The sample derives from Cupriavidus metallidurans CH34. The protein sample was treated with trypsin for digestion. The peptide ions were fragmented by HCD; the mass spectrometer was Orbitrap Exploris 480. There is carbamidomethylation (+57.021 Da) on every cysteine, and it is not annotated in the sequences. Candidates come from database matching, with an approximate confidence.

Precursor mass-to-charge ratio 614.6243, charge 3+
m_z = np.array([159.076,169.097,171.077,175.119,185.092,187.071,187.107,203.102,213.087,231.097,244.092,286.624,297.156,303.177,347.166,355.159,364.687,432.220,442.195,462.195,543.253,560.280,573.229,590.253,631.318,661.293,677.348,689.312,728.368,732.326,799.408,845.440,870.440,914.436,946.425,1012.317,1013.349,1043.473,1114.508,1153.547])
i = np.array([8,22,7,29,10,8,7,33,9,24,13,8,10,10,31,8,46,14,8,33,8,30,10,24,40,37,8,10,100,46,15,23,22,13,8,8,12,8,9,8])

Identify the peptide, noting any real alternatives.
TEQDKSPAADAPAQEAGR, 99%

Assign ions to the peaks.
728.37 [y7] | 364.69 [y7^2] | 631.32 [y6] | 203.10 [a2] | 560.28 [y5] | 175.12 [y1] | 231.10 [b2] | 169.10 [int PA] | 799.41 [y8] | 432.22 [y4] | 244.09 [int QD] | 914.44 [y9] | 689.31 [b6] | 297.16 [int PAQ] | 303.18 [y3] | 185.09 [int SP] | 1114.51 [b11] | 213.09 [b2-H2O] | 543.25 [y5-NH3] | 355.16 [int PAAD] | 159.08 [int AD-CO] | 187.07 [int AD] | 1153.55 [y12] | 1043.47 [b10]